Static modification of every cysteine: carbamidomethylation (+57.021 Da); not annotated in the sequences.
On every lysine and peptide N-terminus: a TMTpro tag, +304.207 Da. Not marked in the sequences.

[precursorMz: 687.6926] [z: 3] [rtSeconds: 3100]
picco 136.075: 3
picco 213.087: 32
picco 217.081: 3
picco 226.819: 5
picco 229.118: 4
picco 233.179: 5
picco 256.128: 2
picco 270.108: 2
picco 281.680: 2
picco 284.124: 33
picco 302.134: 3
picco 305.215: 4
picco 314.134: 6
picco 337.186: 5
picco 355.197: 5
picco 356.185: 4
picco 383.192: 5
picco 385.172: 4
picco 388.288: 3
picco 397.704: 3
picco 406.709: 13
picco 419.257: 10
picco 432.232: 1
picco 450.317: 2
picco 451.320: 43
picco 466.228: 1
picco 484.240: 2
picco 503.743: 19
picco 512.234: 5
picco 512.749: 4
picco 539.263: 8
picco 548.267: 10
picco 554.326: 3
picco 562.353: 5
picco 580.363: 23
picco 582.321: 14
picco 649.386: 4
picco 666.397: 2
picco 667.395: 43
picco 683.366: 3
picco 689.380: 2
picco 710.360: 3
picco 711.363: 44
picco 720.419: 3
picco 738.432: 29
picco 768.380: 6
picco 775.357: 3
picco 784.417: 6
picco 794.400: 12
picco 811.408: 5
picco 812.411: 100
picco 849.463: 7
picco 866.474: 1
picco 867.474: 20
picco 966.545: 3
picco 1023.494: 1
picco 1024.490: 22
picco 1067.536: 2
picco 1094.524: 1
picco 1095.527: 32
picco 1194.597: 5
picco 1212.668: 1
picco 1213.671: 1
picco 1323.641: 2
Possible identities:
* NYETPDAVEASQ(+0.98)K	very high, 99%
Modified residues: deamidation on Q12; Monoisotopic mass: 2060.0559 Da; Precursor error: +0.0 ppm; Share of listed intensity explained: 80%; Bonds covered: 11 of 12; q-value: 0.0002
Ions assigned: 812.411: b4 | 711.363: b3 | 667.395: y3 | 451.320: y1 | 284.124: internal-PDA | 1095.527: b7 | 213.087: internal-PD | 738.432: y4 | 580.363: y2 | 1024.490: b6 | 867.474: y5 | 582.321: b2 | 794.400: b4-H2O | 419.257: b1 | 849.463: y5-H2O | 314.134: internal-TPD | 784.417: a4 | 562.353: y2-H2O | 512.234: internal-PDAVE | 383.192: internal-PDAV | 1194.597: b8 | 229.118: internal-VE | 649.386: y3-H2O | 305.215: cleaved tag | 385.172: internal-TPDA | 683.366: a3 | 554.326: a2 | 966.545: y6 | 217.081: internal-SQ(+0.98) | 136.075: Y immonium | 720.419: y4-H2O | 1067.536: a7 | 1323.641: b9

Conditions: Proteins were digested with trypsin. Note that the instrument was Orbitrap Fusion Lumos.